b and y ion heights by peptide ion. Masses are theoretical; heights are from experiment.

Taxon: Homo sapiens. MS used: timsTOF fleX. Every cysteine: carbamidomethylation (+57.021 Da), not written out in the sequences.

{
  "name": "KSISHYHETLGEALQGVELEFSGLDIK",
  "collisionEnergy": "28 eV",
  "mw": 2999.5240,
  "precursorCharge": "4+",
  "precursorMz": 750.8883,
  "masses": [375.224, 545.329, 598.807, 625.337, 632.361, 727.357, 779.430, 783.899, 847.928, 876.439, 908.472, 925.973, 982.474, 990.495, 1021.556, 1047.037, 1150.599, 1436.722],
  "heights": [55, 67, 27, 45, 100, 59, 58, 81, 60, 61, 52, 46, 47, 87, 83, 11, 46, 41],
  "ann": ["y3", "y5", "b10++", "y11++", "y6", "b13++", "y7", "b14++", "b15++", "b16++", "y8", "b17++", "b8", "b18++", "y9", "b19++", "y10", "y26++"]
}

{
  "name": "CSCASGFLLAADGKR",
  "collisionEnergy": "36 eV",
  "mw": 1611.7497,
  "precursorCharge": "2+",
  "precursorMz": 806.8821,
  "masses": [408.101, 475.262, 546.299, 566.170, 617.337, 730.421, 770.260, 843.505, 990.573, 1134.627],
  "heights": [15, 88, 85, 100, 50, 41, 15, 96, 19, 15],
  "ann": ["b3", "y4", "y5", "b5", "y6", "y7", "b7", "y8", "y9", "y11"]
}

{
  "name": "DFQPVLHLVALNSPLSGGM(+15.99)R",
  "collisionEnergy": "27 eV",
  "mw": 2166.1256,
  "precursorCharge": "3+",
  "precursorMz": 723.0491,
  "masses": [391.161, 436.197, 523.229, 559.785, 617.353, 636.313, 674.375, 717.891, 733.366, 734.390, 766.417, 820.398, 888.993, 934.441, 950.509, 1118.562, 1120.615, 1233.699],
  "heights": [24, 86, 64, 95, 64, 61, 55, 54, 58, 69, 63, 30, 100, 69, 52, 34, 71, 42],
  "ann": ["b3", "y4", "y5", "y11++", "b11++", "y6", "b12++", "b13++", "y7", "y14++", "b14++", "y8", "y17++", "y9", "b8", "y11", "b10", "b11"]
}

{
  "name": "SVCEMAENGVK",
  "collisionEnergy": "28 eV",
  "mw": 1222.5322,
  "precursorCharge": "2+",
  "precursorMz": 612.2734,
  "masses": [546.288, 617.325, 748.366, 877.408, 1037.439, 1077.434],
  "heights": [37, 70, 72, 42, 100, 51],
  "ann": ["y5", "y6", "y7", "y8", "y9", "b10"]
}

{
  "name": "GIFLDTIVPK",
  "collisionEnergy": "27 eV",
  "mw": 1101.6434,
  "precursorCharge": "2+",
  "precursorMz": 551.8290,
  "masses": [318.181, 343.234, 557.366, 647.340, 672.393, 760.424, 785.477, 932.545],
  "heights": [34, 69, 23, 70, 100, 55, 54, 80],
  "ann": ["b3", "y3", "y5", "b6", "y6", "b7", "y7", "y8"]
}

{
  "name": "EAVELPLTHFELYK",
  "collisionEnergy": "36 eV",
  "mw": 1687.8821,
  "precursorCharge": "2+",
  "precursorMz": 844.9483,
  "masses": [300.155, 423.260, 429.198, 552.303, 836.430, 937.478, 990.525, 1147.615, 1379.721],
  "heights": [100, 48, 61, 50, 67, 89, 16, 77, 62],
  "ann": ["b3", "y3", "b4", "y4", "y6", "y7", "b9", "y9", "b12"]
}

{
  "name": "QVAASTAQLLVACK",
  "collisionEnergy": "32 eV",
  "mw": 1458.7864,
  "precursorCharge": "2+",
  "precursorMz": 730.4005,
  "masses": [307.143, 378.181, 477.249, 590.333, 629.325, 703.417, 831.476, 870.468, 902.513, 983.552, 1003.560, 1090.593, 1153.658, 1161.630, 1232.667],
  "heights": [28, 83, 83, 97, 35, 68, 48, 84, 65, 54, 100, 49, 52, 91, 55],
  "ann": ["y2", "y3", "y4", "y5", "b7", "y6", "y7", "b9", "y8", "b10", "y9", "y10", "b12", "y11", "y12"]
}

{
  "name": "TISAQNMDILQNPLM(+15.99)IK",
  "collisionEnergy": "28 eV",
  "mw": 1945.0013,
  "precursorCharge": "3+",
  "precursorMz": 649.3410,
  "masses": [486.781, 615.310, 617.369, 731.412, 859.471, 861.377, 866.442, 974.461, 1087.545, 1200.666],
  "heights": [39, 43, 100, 66, 57, 14, 39, 10, 8, 16],
  "ann": ["y8++", "b6", "y5", "y6", "y7", "b8", "y15++", "b9", "b10", "y10"]
}

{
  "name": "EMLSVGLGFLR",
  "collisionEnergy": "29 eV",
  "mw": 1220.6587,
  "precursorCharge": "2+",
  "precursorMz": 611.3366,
  "masses": [261.090, 374.174, 435.271, 461.206, 492.293, 560.275, 605.377, 617.296, 662.398, 730.380, 761.467, 848.499, 934.470, 961.583],
  "heights": [85, 61, 65, 74, 87, 13, 82, 54, 96, 27, 82, 100, 39, 39],
  "ann": ["b2", "b3", "y3", "b4", "y4", "b5", "y5", "b6", "y6", "b7", "y7", "y8", "b9", "y9"]
}

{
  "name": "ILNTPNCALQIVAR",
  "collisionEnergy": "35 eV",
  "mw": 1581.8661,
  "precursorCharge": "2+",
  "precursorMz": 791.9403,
  "masses": [246.156, 341.218, 345.224, 442.266, 458.309, 539.319, 586.367, 653.362, 699.451, 770.488, 813.392, 930.519, 997.514, 1044.562, 1125.572, 1141.615, 1238.656, 1242.662, 1356.705],
  "heights": [35, 5, 41, 43, 23, 13, 56, 16, 5, 58, 11, 42, 75, 36, 5, 100, 7, 34, 15],
  "ann": ["y2", "b3", "y3", "b4", "y4", "b5", "y5", "b6", "y6", "y7", "b7", "y8", "b9", "y9", "b10", "y10", "b11", "y11", "y12"]
}